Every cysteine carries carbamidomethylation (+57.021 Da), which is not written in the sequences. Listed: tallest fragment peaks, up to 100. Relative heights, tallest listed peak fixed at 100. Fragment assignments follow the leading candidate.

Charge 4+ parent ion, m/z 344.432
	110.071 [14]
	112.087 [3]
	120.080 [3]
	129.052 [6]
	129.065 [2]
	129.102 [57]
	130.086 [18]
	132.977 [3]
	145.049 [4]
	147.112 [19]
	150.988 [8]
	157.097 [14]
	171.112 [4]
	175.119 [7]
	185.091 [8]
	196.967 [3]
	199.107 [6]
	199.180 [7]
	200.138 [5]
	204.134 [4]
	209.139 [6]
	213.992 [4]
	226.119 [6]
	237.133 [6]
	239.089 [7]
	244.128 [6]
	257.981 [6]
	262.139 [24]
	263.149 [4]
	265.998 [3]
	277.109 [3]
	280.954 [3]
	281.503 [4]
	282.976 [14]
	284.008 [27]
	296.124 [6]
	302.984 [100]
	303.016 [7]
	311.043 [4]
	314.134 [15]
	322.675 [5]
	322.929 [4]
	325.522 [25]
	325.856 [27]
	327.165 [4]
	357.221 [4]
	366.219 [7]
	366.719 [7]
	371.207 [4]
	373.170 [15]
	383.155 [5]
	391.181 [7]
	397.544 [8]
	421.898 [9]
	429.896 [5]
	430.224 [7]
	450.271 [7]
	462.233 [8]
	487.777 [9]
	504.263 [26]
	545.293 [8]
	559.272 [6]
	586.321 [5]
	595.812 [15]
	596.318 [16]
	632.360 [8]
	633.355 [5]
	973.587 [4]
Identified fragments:
- y1, 147.112
- y2, 262.139
- y3, 391.181
- y4, 504.263
- y5, 632.360
- y6++, 366.219
- y8++, 487.777
- y8+++, 325.522
- y9++, 545.293
- y10++, 595.812
- y10+++, 397.544
- y11+++, 429.896
- y11++++, 322.675
- b2, 185.091
- y1-H2O, 129.102
- y1-NH3, 130.086
- y2-H2O, 244.128
- y3-H2O, 373.170
- b4-H2O, 383.155
- b6-NH3++, 314.134
- a2, 157.097
- y11++++ 13C, 322.929
- y8+++ 13C, 325.856
- y10++ 13C, 596.318
Best candidate: SPTDDKVKIEDK
Assignment confidence: 99%
PTMs: none
Elemental formula: C58H99N15O23
Calculated monoisotopic mass: 1373.7038 Da
Matched intensity: 49%
Bond coverage: 10 of 11
Source protein: Serine/threonine-protein kinase PRP4 homolog (PRP4K, Q13523)
Residues: 257-268
Measured neutral mass: 1373.699 Da

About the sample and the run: Source species: Homo sapiens. Digestion enzyme: trypsin. Ions fragmented via HCD.